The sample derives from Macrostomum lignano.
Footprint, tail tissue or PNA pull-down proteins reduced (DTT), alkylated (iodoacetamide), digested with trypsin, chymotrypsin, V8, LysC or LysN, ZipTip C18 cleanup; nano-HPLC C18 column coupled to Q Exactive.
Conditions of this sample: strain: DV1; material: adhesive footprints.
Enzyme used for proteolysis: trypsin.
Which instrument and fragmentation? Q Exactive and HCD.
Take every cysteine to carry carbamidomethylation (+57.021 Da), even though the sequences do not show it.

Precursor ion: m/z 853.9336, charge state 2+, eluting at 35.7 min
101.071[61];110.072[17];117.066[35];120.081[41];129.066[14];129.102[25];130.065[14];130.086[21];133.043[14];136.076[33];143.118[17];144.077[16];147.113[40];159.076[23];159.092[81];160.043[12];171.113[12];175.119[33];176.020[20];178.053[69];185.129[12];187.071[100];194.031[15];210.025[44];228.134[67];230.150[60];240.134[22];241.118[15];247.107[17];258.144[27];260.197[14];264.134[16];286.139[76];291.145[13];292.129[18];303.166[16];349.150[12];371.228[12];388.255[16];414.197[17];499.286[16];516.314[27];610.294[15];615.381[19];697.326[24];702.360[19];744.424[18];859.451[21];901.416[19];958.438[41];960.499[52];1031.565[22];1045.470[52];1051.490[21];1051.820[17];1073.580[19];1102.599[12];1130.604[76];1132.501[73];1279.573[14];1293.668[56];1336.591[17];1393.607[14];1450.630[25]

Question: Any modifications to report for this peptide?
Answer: No, none.

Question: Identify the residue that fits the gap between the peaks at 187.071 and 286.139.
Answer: They sit 99.068 apart, and that matches valine (V) (residue mass 99.068).

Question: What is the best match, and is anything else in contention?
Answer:
#1 DAVQYGLTDEVQQIK, probability 99%

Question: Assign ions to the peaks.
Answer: 101.071 is imm. Q | 129.102 is y1-H2O | 130.086 is y1-NH3 | 136.076 is imm. Y | 147.113 is y1 | 159.076 is a2 | 187.071 is b2 | 258.144 is a3 | 260.197 is y2 | 286.139 is b3 | 349.150 is int. QYG | 371.228 is y3-NH3 | 388.255 is y3 | 414.197 is b4 | 499.286 is y4-NH3 | 516.314 is y4 | 615.381 is y5 | 702.360 is y12-H2O(2+) | 744.424 is y6 | 859.451 is y7 | 960.499 is y8 | 1073.580 is y9 | 1130.604 is y10 | 1293.668 is y11

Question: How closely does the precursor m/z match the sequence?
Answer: Error +0.2 ppm vs. calculated m/z 853.9334.